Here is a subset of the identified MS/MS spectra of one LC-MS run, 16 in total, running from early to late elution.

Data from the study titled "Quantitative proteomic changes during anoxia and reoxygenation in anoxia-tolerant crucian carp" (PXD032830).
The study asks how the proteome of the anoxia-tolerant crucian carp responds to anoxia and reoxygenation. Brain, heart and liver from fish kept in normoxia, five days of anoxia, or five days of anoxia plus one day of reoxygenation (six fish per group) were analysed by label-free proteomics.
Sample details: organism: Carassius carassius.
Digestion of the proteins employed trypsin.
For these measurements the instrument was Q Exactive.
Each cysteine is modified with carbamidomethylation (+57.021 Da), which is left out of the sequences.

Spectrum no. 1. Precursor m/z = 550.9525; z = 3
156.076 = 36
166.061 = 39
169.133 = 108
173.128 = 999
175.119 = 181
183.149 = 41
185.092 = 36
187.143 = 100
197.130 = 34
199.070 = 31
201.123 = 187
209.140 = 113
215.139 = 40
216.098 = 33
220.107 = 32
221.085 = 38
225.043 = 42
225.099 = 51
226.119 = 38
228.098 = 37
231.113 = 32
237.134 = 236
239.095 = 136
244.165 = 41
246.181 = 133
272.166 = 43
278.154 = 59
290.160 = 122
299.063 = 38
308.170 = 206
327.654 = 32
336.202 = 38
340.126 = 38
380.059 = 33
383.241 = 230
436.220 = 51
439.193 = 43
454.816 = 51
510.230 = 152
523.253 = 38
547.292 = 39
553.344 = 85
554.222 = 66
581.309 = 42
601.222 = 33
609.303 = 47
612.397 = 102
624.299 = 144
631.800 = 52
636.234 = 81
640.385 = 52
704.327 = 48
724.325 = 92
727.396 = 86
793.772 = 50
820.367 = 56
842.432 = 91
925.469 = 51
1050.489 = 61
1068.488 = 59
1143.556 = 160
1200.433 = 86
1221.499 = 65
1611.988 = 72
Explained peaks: {"a2": 173.128, "b2": 201.123, "a3": 244.165, "y2": 246.181, "internal AVH": 308.170, "internal VHV": 336.202, "internal HSD": 340.126, "y3": 383.241, "internal VHSD": 439.193, "y5": 553.344, "y12-18^2": 631.800, "y6": 640.385, "y7": 727.396, "y8": 842.432, "y11": 1143.556}
Peptide matches: {"TVAVHSDVDSSAVHVK": "very strong"}

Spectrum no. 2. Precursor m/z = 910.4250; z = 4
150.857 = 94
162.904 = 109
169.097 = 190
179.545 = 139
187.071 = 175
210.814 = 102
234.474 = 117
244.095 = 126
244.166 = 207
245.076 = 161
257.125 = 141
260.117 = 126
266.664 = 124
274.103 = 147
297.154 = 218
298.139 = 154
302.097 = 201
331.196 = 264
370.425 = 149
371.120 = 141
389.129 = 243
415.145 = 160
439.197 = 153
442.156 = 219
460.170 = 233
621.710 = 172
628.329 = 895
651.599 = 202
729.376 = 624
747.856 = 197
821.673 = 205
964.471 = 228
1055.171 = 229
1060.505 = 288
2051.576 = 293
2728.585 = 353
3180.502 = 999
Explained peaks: {"y2": 244.166, "b3": 274.103, "internal PAQ": 297.154, "internal PAE": 298.139, "internal GED": 302.097, "y3": 331.196, "b4-18": 371.120, "b4": 389.129, "b5-18": 442.156, "b5": 460.170, "y6": 628.329, "y7": 729.376, "y17^2": 964.471, "b29^3": 1060.505}
Peptide matches: {"SGEDAPAQQQNAEEQKQQQQAQEETKTPAESPK": "strong"}

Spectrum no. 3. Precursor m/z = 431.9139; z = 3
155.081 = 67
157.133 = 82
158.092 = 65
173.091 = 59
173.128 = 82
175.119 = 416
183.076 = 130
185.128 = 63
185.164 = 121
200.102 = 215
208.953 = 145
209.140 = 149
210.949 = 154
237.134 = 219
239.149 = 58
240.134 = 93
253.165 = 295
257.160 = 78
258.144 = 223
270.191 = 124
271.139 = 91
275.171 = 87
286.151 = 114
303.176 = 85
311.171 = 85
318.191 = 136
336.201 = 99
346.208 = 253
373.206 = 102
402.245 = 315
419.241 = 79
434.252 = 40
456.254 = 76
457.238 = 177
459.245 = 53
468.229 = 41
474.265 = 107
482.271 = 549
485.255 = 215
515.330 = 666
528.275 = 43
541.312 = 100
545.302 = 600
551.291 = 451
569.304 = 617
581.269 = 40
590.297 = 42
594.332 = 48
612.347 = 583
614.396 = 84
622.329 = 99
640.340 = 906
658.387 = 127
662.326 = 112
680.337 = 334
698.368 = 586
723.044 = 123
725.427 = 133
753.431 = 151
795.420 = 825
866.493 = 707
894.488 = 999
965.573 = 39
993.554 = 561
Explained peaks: {"y1-17": 158.092, "y1": 175.119, "a2": 209.140, "b2": 237.134, "y2-17": 286.151, "y2": 303.176, "b3-18": 318.191, "b3": 336.201, "y3": 402.245, "b4-18": 419.241, "y4": 515.330, "b5": 551.291, "y5": 614.396, "b6-18": 662.326, "b6": 680.337, "y6-18": 725.427}
Peptide matches: {"HVVTNEVIVQR": "very strong"}

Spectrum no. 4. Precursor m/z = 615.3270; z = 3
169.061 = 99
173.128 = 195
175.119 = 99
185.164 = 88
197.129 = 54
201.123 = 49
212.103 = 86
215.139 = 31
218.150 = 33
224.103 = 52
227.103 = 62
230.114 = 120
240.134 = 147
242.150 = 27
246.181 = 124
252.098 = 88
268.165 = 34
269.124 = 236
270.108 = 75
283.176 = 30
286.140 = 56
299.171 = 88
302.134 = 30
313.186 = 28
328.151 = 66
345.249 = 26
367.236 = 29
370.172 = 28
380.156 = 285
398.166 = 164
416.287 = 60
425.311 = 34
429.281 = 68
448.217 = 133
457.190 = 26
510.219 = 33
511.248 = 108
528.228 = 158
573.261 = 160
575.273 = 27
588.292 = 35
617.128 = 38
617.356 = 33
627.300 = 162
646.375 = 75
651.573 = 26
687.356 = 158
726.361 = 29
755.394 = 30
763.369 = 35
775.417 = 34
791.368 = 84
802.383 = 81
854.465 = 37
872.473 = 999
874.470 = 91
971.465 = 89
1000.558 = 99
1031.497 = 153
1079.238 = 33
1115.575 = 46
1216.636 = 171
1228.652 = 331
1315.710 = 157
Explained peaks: {"b2-18": 169.061, "y3^2": 173.128, "y2": 246.181, "b3-18": 270.108, "internal TEA": 302.134, "internal PET": 328.151, "y3": 345.249, "b4-18": 398.166, "y4": 416.287, "internal PETE": 457.190, "b5-18": 511.248, "internal PETEA": 528.228, "internal PETEAV": 627.300, "y6": 646.375, "y7": 775.417, "y8-18": 854.465, "y8": 872.473, "y9": 1000.558, "y11": 1216.636, "y12": 1315.710}
Peptide matches: {"EGTQLVSEKPETEAVVK": "very strong"}

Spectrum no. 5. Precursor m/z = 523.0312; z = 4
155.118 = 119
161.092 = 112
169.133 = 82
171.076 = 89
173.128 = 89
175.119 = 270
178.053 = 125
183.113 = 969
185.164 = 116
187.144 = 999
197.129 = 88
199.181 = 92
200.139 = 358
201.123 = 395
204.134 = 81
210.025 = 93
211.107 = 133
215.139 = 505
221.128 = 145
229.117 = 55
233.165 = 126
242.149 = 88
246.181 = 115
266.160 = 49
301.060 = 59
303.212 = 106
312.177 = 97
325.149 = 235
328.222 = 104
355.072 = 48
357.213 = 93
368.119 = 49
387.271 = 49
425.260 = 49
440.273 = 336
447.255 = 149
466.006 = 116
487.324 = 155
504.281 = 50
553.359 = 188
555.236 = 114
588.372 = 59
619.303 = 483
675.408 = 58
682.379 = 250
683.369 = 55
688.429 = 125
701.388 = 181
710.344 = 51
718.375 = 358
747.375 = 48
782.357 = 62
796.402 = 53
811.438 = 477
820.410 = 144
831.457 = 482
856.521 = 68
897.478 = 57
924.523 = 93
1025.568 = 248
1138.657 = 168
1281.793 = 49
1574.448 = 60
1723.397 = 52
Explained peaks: {"a2": 201.123, "b2-18": 211.107, "b2": 229.117, "y2": 303.212, "b3-18": 325.149, "internal LTL": 328.222, "internal DDH": 368.119, "y3": 440.273, "y8-18^2": 504.281, "y4": 553.359, "y6": 811.438, "y7": 924.523, "y8": 1025.568, "y9": 1138.657}
Peptide matches: {"EVNLDDHKLTLEELHRK": "very strong"}

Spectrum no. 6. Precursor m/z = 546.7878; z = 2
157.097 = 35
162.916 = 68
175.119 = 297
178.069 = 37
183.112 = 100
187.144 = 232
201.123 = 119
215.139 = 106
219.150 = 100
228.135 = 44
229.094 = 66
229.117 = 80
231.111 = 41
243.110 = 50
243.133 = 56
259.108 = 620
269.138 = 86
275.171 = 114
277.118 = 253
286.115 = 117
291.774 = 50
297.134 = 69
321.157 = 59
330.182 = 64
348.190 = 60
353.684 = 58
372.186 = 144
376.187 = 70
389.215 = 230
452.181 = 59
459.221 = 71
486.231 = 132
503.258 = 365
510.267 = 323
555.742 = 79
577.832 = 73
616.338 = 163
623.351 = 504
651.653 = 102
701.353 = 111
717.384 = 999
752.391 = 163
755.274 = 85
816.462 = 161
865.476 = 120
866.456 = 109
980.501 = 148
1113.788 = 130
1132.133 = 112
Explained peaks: {"internal TL-28": 187.144, "y2-17": 201.123, "internal TL": 215.139, "internal LN": 228.135, "internal NN": 229.094, "internal NGA": 243.110, "b2-18": 259.108, "y3": 275.171, "b2": 277.118, "internal NNG": 286.115, "a3": 348.190, "y4-17": 372.186, "b3": 376.187, "y4": 389.215, "b4-18": 459.221, "y5-17": 486.231, "y5": 503.258, "y6": 616.338, "y7": 717.384, "y8": 816.462}
Peptide matches: {"(+42.01)-SFVTLNNGAK": "very strong"}

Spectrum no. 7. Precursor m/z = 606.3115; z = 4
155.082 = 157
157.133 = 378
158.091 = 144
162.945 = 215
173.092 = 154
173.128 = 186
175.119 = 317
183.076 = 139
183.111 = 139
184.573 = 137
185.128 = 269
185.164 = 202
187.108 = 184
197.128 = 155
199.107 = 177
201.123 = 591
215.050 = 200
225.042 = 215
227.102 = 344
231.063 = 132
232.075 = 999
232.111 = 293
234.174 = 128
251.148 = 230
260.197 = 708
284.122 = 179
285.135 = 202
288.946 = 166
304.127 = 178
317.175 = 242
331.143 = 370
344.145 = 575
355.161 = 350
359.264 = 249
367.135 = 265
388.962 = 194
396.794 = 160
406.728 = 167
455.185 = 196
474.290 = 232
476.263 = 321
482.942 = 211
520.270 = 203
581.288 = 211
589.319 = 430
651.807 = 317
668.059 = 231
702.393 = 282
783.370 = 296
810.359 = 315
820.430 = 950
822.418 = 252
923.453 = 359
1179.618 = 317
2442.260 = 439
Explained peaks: {"b2": 232.075, "y2": 260.197, "b3": 331.143, "internal LDD": 344.145, "internal PEQ": 355.161, "y3": 359.264, "internal HGGD": 367.135, "y7-18^2": 406.728, "y4": 474.290, "y9-17^2": 520.270, "b5": 581.288, "y5": 589.319, "y6": 702.393, "b8": 810.359, "b9": 923.453}
Peptide matches: {"ACVIHGGDLKDLSPEQLDDVLK": "strong"}

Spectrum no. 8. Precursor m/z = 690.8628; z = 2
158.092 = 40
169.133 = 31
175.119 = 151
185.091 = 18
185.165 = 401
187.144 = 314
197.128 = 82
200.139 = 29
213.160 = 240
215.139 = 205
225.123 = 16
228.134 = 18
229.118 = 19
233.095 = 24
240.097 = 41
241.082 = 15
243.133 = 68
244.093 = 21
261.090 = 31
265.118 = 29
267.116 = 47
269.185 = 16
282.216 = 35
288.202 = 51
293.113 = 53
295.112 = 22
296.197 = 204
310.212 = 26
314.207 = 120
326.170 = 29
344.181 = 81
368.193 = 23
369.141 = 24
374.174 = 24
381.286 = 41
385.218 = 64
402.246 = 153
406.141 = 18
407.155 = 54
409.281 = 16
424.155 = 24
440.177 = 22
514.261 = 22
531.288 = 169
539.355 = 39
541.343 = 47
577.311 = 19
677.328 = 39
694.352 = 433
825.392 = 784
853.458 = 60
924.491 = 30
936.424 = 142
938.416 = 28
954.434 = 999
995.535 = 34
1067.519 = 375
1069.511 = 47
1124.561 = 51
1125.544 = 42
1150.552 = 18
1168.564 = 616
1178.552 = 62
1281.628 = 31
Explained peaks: {"y1-17": 158.092, "y1": 175.119, "a2": 185.165, "internal LT-28": 187.144, "internal LT-18": 197.128, "internal NL-28": 200.139, "b2": 213.160, "internal LT": 215.139, "internal LE-18": 225.123, "internal NL": 228.134, "internal EM-28": 233.095, "internal LE": 243.133, "internal EN": 244.093, "internal EM": 261.090, "internal YE-28": 265.118, "internal MY-28": 267.116, "y2": 288.202, "internal YE": 293.113, "internal MY": 295.112, "b3-18": 296.197, "b3": 314.207, "internal TLE-18": 326.170, "internal TLE": 344.181, "internal LEM": 374.174, "y3-17": 385.218, "y3": 402.246, "internal EMY-18": 406.141, "internal YEN": 407.155, "b4-18": 409.281, "internal EMY": 424.155, "y4-17": 514.261, "y4": 531.288, "y5-17": 677.328, "y5": 694.352, "y6": 825.392, "y7-18": 936.424, "y7": 954.434, "y8": 1067.519, "y9-18": 1150.552, "y9": 1168.564}
Peptide matches: {"VLTLEMYENLR": "very strong"}

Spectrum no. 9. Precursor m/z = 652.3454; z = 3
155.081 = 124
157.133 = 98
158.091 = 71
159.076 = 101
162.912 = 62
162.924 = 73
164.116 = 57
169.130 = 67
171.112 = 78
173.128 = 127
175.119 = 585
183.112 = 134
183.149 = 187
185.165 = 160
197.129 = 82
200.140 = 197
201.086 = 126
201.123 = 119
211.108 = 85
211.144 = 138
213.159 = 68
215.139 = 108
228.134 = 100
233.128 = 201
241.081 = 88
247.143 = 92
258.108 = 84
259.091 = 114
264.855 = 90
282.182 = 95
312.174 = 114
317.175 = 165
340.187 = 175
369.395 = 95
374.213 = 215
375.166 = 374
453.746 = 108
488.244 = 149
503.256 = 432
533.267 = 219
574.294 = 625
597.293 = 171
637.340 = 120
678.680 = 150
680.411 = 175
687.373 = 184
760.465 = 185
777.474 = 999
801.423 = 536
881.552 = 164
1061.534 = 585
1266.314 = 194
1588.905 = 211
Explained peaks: {"a2": 157.133, "y1-17": 158.091, "y1": 175.119, "internal EGA": 258.108, "b3": 282.182, "internal PLE": 340.187, "y3": 374.213, "internal PYN": 375.166, "y4": 503.256, "y5": 574.294, "y6": 687.373, "y7": 801.423, "y9": 1061.534}
Peptide matches: {"IAPLEEGALPYNLAEAQR": "strong"}

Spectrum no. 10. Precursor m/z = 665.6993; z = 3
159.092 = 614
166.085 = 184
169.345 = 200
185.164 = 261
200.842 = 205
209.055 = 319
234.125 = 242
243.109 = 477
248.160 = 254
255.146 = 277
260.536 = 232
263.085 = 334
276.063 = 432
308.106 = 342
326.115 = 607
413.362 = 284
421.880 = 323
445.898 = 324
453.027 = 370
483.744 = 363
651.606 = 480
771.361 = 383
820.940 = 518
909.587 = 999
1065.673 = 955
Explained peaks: {"imm. W": 159.092, "b2": 243.109, "y2": 248.160, "y8": 909.587, "y10": 1065.673}
Peptide matches: {"NQLCDWLGVPRPVLVTK": "strong"}

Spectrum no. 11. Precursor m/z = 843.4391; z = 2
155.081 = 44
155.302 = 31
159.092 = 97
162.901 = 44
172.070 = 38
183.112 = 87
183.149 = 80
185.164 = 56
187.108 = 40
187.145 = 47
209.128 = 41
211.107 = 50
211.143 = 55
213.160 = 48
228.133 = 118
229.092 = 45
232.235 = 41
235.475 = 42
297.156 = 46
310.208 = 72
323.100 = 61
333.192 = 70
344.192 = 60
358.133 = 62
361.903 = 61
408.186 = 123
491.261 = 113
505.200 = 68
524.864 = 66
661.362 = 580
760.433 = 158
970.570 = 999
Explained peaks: {"imm. W": 159.092, "internal NG": 172.070, "internal PI-28": 183.149, "internal IV-28": 185.164, "b2-17": 211.107, "internal PI": 211.143, "internal IV": 213.160, "b2": 228.133, "internal NN": 229.092, "y2": 333.192, "internal NGAD": 358.133, "y4": 491.261, "y6": 661.362, "y7": 760.433, "y9": 970.570}
Peptide matches: {"LNNGADMPIVGLGTWK": "strong"}

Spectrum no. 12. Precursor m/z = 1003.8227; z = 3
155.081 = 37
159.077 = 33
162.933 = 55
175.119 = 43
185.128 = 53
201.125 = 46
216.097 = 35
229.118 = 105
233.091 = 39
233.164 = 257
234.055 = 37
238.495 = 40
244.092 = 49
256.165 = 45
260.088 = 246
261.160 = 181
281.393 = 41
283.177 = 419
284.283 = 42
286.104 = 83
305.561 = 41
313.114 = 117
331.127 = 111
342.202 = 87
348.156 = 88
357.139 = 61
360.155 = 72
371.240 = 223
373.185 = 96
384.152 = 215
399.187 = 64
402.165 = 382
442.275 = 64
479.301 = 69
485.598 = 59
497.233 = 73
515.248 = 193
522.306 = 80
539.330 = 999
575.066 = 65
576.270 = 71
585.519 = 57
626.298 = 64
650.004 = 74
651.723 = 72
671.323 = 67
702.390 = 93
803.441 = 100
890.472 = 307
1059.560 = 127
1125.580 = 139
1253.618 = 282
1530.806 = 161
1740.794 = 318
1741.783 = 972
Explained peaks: {"internal PG": 155.081, "y1": 175.119, "internal AI": 185.128, "internal VE-28": 201.125, "internal VE": 229.118, "internal GDA": 244.092, "internal AAI": 256.165, "b3": 260.088, "internal PGK": 283.177, "b4-18": 313.114, "b4": 331.127, "internal IVE": 342.202, "b5-18": 384.152, "b5": 402.165, "y4": 442.275, "b6-18": 497.233, "b6": 515.248, "y5-17": 522.306, "y5": 539.330, "y6": 702.390, "y7": 803.441, "y8": 890.472, "y11": 1253.618, "y15": 1740.794}
Peptide matches: {"SGDAAIVEMIPGKPMCVESFSTYPPLGR": "strong"}

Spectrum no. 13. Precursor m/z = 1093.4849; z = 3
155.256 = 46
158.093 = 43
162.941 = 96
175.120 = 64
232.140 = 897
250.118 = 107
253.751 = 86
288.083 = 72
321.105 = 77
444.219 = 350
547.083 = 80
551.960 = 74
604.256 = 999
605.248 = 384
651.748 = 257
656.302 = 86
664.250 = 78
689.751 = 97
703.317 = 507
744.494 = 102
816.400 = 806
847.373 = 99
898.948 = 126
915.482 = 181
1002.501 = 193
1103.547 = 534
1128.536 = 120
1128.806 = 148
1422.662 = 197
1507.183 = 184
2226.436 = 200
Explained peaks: {"y1-17": 158.093, "y1": 175.120, "y2": 232.140, "a2": 250.118, "internal DGD": 288.083, "y4": 444.219, "y5": 604.256, "b6": 664.250, "y6": 703.317, "y7": 816.400, "y9": 1002.501, "y10": 1103.547, "y13": 1422.662}
Peptide matches: {"NYDGDVQSDSVAQGYGSLGMMTSVLVCPDGR": "strong"}

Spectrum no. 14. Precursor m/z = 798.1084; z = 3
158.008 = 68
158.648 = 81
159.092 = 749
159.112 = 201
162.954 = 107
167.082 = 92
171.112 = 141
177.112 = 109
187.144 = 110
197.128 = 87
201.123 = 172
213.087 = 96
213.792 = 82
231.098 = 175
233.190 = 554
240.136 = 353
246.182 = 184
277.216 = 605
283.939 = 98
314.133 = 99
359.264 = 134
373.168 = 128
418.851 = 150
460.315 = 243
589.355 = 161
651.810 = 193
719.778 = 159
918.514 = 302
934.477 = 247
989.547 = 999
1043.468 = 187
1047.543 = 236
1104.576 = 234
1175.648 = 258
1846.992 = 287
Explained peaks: {"imm. W": 159.092, "internal IG": 171.112, "internal LS": 201.123, "internal TE-18": 213.087, "internal TE": 231.098, "y2": 246.182, "y3": 359.264, "internal SVAD": 373.168, "y4": 460.315, "y5": 589.355, "y8": 918.514, "b8": 934.477, "y9": 989.547, "b10": 1104.576, "y11": 1175.648}
Peptide matches: {"LKGYTNWAIGLSVADLTETLVK": "strong"}

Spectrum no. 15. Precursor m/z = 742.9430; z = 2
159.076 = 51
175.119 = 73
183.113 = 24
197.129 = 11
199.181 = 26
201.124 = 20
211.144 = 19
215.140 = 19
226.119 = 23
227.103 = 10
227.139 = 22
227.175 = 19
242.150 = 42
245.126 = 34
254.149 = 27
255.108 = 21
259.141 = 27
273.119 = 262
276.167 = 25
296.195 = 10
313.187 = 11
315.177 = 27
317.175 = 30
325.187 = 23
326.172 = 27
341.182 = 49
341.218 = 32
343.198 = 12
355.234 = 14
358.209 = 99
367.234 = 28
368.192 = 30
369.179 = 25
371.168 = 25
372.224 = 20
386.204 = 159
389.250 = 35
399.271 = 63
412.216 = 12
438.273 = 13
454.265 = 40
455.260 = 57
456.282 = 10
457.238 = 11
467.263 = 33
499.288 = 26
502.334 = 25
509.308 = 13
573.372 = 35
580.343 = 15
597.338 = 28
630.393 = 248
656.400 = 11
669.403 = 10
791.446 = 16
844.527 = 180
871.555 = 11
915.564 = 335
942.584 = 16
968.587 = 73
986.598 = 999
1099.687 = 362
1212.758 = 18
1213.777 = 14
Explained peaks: {"b2": 159.076, "y1": 175.119, "internal TL-18": 197.129, "internal LI-28": 199.181, "internal TL": 215.140, "internal LI": 227.175, "internal LGA": 242.150, "a3": 245.126, "b3-18": 255.108, "y2-17": 259.141, "b3": 273.119, "y2": 276.167, "internal NLI": 341.218, "internal ATLG": 343.198, "internal LGAI": 355.234, "a4": 358.209, "b4-18": 368.192, "b4-17": 369.179, "y3-17": 372.224, "b4": 386.204, "y3": 389.250, "b5": 499.288, "y4": 502.334, "y5": 573.372, "y6": 630.393, "y8": 844.527, "y9": 915.564, "y10-18": 968.587, "y10": 986.598, "y11": 1099.687, "y12": 1212.758}
Peptide matches: {"SANLIAATLGAILTR": "very strong"}

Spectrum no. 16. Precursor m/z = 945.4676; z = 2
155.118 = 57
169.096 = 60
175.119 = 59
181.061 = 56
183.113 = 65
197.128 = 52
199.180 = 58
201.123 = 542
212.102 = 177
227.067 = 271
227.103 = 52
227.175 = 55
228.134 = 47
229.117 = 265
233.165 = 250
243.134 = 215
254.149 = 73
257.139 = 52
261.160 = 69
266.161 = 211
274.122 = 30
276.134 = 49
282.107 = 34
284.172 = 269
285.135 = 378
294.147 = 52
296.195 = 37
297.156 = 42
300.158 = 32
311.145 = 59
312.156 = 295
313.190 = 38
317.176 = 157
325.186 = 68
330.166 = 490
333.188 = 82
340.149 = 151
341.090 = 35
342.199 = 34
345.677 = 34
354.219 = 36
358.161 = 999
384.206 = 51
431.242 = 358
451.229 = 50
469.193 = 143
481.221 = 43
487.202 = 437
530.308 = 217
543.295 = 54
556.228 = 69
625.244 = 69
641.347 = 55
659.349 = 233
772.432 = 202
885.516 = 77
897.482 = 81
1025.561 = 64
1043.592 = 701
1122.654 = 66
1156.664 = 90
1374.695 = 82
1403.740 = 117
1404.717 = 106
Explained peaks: {"internal II-28": 199.180, "internal DL-28": 201.123, "b2-18": 227.067, "internal II": 227.175, "internal DL": 229.117, "internal LE": 243.134, "internal FH-28": 257.139, "y2-18": 266.161, "internal CL": 274.122, "y2": 284.172, "internal FH": 285.135, "a3": 330.166, "b3-18": 340.149, "internal IEV": 342.199, "b3": 358.161, "y3": 431.242, "b4-18": 469.193, "b4": 487.202, "y4": 530.308, "b5-18": 556.228, "y5-18": 641.347, "y5": 659.349, "y6": 772.432, "y7": 885.516, "y9-18": 1025.561, "y9": 1043.592, "y10": 1156.664, "y12": 1403.740}
Peptide matches: {"(+42.01)-SDLESCLGTIIEVFHK": "very strong"}